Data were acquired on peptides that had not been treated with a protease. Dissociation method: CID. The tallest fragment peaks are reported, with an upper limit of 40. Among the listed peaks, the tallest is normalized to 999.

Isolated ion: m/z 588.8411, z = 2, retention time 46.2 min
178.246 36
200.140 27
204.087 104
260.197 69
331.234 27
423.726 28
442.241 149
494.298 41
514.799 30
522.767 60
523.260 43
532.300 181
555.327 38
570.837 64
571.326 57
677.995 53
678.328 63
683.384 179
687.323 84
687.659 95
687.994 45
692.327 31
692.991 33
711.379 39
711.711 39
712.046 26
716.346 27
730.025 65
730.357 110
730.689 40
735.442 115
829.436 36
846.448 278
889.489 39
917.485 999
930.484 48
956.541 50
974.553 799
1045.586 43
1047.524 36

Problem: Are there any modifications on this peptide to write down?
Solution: No, none to report.

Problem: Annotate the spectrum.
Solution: 260.197: y2, 331.234: y3, 494.298: y4, 735.442: y6, 442.241: b4, 555.327: b5, 683.384: b6, 846.448: b7, 423.726: b7++, 917.485: b8, 1045.586: b9, 889.489: a8, 200.140: int(AK)

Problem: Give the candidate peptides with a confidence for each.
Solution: GRLDLQYAKL (0.99)